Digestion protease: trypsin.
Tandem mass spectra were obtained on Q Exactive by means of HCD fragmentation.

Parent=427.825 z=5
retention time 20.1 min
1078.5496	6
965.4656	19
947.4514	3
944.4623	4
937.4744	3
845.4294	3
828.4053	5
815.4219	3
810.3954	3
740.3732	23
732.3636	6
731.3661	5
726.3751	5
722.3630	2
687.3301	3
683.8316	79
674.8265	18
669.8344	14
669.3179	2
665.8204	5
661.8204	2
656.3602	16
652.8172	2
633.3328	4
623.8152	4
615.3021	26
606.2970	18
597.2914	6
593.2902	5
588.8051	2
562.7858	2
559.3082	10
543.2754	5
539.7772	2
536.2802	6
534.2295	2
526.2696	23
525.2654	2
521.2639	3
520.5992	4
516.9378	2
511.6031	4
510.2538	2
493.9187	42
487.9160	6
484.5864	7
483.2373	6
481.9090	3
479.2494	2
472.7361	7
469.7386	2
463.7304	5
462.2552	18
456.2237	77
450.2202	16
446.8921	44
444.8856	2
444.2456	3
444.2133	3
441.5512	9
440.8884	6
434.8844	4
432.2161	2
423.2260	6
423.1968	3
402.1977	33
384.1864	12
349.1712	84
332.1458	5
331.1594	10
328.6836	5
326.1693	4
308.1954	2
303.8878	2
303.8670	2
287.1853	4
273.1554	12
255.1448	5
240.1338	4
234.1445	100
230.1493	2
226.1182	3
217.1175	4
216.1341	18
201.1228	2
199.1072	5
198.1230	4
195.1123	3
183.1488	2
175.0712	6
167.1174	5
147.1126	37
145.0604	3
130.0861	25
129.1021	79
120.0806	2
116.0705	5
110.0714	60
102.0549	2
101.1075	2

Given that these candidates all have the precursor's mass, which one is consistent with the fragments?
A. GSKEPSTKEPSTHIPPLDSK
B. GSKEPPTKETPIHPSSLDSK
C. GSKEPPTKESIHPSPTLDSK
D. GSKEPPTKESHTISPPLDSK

Selected: A, GSKEPSTKEPSTHIPPLDSK.

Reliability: very high, 99%
Labelled peaks:
147.11  y1
234.14  y2
349.17  y3
462.26  y4
559.31  y5
656.36  y6
328.68  y6²⁺
145.06  b2
273.16  b3
402.20  b4
687.33  b7
815.42  b8
944.46  b9
472.74  b9²⁺
521.26  b10²⁺
615.30  b12²⁺
683.83  b13²⁺
456.22  b13³⁺
740.37  b14²⁺
493.92  b14³⁺
526.27  b15³⁺
129.10  y1-H2O
130.09  y1-NH3
216.13  y2-H2O
217.12  y2-NH3
331.16  y3-H2O
332.15  y3-NH3
444.25  y4-H2O
255.14  b3-H2O
384.19  b4-H2O
669.32  b7-H2O
463.73  b9-H2O²⁺
606.30  b12-H2O²⁺
674.83  b13-H2O²⁺
731.37  b14-H2O²⁺
167.12  int. PP-CO
195.11  int. PP
230.15  int. TK
308.20  int. IPP
326.17  int. PLD
423.20  int. PSTH
423.23  int. PPLD
510.25  int. PPLDS
536.28  int. PSTHI
543.28  int. PSTKE
633.33  int. PSTHIP
101.11  Imm-K
102.05  Imm-E
110.07  Imm-H